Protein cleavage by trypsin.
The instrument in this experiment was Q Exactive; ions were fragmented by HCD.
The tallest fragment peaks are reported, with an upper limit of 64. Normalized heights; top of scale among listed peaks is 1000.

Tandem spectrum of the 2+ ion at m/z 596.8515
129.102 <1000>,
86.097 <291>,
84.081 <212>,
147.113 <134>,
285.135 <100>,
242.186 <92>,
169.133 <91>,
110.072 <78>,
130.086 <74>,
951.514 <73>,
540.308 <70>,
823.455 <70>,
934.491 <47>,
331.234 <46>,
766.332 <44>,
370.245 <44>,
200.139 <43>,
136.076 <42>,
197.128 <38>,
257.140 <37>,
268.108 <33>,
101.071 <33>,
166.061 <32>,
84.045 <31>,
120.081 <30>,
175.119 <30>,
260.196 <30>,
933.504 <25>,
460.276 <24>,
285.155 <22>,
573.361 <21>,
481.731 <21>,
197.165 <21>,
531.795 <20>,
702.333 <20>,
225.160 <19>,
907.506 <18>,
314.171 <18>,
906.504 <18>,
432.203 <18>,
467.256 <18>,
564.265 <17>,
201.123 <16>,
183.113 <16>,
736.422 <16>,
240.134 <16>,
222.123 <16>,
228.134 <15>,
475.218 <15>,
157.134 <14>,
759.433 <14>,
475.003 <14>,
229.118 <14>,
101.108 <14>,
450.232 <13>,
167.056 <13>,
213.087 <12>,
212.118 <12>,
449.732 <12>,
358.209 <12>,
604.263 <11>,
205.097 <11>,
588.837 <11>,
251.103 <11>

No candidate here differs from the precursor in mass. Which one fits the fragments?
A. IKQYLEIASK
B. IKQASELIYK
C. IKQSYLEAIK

Option C. Count of matched b and y ions: 6 for A, 6 for B and 13 for C.

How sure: 0.99
Fragment matches: E-H2O immonium at 84.045, K-NH3 immonium at 84.081, L/I immonium at 86.097, Q immonium at 101.071, K immonium at 101.108, y1-H2O at 129.102, y1-NH3 at 130.086, Y immonium at 136.076, y1 at 147.113, b2-NH3 at 225.160, b2 at 242.186, y2 at 260.196, int LEA at 314.171, y3 at 331.234, b6-H2O^2+ at 358.209, b3 at 370.245, y4 at 460.276, b8^2+ at 467.256, y9-NH3^2+ at 531.795, y9^2+ at 540.308, y5 at 573.361, y6 at 736.422, y7 at 823.455, b8 at 933.504, y8-NH3 at 934.491, y8 at 951.514